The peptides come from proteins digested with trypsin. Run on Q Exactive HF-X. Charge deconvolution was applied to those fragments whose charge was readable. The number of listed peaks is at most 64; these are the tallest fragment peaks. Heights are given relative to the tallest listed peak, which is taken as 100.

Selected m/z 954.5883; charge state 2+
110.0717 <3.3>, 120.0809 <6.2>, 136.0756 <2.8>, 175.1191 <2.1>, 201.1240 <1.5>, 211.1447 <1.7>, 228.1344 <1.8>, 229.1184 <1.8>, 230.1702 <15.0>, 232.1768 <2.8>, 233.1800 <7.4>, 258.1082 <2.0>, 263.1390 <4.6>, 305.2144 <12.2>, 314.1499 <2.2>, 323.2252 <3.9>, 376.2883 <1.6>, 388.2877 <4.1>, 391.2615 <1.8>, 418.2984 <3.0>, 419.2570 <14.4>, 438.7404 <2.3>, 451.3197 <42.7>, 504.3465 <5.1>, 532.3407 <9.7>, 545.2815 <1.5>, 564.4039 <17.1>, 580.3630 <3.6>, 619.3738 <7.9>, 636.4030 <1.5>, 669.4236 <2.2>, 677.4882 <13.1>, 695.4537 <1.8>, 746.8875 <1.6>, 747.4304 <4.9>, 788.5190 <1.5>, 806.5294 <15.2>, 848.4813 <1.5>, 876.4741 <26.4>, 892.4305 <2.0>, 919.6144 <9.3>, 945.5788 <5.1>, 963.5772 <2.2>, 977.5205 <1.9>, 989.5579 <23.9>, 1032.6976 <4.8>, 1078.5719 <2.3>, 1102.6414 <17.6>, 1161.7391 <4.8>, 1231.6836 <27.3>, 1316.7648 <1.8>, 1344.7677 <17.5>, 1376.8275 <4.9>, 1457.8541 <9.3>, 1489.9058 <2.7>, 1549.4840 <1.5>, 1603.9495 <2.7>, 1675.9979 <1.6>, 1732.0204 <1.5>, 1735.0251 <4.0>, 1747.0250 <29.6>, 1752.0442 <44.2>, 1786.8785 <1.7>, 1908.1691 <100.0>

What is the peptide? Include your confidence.
1) [+304.2071]-NLSQEIIELLK[+304.2071] [99%]

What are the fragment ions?
- y1 +K[+304.2071], 451.3197
- y2 +L, 564.4039
- y3 +L, 677.4882
- y4 +E, 806.5294
- y5 +I, 919.6144
- y6 +I, 1032.6976
- y7 +E, 1161.7391
- y9 +SQ, 1376.8275
- y10 +L, 1489.9058
- b1 +[+304.2071]-N, 419.2570
- b2 +L, 532.3407
- b3 +S, 619.3738
- b4 +Q, 747.4304
- b5 +E, 876.4741
- b6 +I, 989.5579
- b7 +I, 1102.6414
- b8 +E, 1231.6836
- b9 +L, 1344.7677
- b10 +L, 1457.8541
- y4-H2O, 788.5190
- y8-H2O^2, 636.4030
- a1, 391.2615
- a2, 504.3465
- a5, 848.4813
- a9, 1316.7648
- parent-H2O^2, 945.5788
- parent, 1908.1691
- internal LS, 201.1240
- internal QE, 258.1082
- intact tag, 305.2144

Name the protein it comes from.
Small subunit processome component 20 homolog (UTP20, A0A9F2R7W1), residues 2117 to 2127.